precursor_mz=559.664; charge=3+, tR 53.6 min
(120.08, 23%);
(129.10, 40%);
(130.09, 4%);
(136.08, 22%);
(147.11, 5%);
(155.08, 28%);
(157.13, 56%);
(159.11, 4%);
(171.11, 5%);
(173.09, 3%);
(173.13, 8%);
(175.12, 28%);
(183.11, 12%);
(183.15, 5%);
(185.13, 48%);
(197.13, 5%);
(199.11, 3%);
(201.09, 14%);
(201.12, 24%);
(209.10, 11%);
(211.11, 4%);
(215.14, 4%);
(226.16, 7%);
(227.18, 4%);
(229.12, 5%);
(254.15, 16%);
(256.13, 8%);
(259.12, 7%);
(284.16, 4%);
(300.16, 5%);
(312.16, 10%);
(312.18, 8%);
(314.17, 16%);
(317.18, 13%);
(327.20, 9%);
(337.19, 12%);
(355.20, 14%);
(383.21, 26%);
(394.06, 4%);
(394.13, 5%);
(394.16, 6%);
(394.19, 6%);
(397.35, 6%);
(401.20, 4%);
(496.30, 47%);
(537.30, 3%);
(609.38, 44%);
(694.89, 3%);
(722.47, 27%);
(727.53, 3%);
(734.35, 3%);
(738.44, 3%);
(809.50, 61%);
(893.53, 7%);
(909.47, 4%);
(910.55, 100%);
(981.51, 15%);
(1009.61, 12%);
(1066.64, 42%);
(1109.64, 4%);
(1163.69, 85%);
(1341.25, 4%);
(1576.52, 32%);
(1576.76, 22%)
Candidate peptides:
1. LAEVTPGVTSLIIAHR - firm
Mods: none; Calculated monoisotopic mass: 1675.9621 Da; Precursor neutral mass: 1675.970 Da; Residues the ladder does not order: L1-A2, V4-T5
Explained peaks: 155.08 internal-PG; 157.13 a2; 171.11 internal-TP-CO; 173.09 internal-AE-CO; 173.13 internal-VT-CO; 175.12 y1; 183.11 internal-VT-H2O; 185.13 b2; 199.11 internal-TP; 201.09 internal-AE; 201.12 internal-VT; 209.10 internal-AH; 211.11 internal-EV-H2O; 227.18 internal-LI; 229.12 internal-EV; 254.15 internal-PGV; 256.13 internal-TPG; 300.16 internal-AEV; 312.18 y2; 314.17 b3; 355.20 internal-VTPG; 383.21 y3; 401.20 internal-AEVT; 496.30 y4; 609.38 y5; 722.47 y6; 809.50 y7; 910.55 y8; 1009.61 y9; 1066.64 y10; 1163.69 y11

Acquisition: Sample organism: Schistosoma mansoni. Digestion: trypsin.